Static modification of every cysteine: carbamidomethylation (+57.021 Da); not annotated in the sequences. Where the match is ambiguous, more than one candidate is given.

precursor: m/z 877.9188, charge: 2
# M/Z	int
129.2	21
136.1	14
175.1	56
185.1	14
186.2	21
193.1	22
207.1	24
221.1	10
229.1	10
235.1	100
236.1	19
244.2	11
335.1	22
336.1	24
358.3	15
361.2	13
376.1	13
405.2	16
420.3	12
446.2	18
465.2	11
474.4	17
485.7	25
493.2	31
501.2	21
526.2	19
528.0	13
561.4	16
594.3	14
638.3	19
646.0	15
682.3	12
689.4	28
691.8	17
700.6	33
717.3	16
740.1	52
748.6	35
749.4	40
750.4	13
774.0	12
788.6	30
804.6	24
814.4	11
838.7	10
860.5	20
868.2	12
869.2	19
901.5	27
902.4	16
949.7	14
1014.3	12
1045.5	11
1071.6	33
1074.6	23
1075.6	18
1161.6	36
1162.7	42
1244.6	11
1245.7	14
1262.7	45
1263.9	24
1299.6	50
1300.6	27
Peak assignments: 175.1 y1+, 361.2 y3+, 474.4 y4+, 717.3 y7+, 788.6 y8+, 1074.6 y11+, 1161.6 y12+, 1262.7 y13+, 700.6 y14++, 748.6 y15++, 493.2 b4+, 594.3 b5+, 465.2 a4+, 1075.6 y11+ M+1, 1263.9 y13+ M+1
Sequence: [Acetyl]-TDPHTSSQAAATAIADR
Chance of being right: 99%
PTMs: acetylation on the N-terminus
Elemental formula: C71H115N23O29
Matched intensity: 28%
Bonds covered: 10 of 16
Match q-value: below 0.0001
Taxon: Mycolicibacterium smegmatis
Measured neutral mass: 1753.823 Da
Order taken from the database: T1-D2, S7-A9, A11-A13, A15-D16

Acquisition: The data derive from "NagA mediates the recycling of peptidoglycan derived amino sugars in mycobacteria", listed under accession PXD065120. The sample is from Mycolicibacterium smegmatis. Recorded for this sample: material: whole cells; medium: Middlebrook 7H9; time: mid-exponential phase (OD600 0.8); genotype: nagA deletion mutant. Peptides were produced with trypsin as the protease. The data come from Orbitrap Fusion. Fragment masses are of low resolution, good to about 0.5 m/z.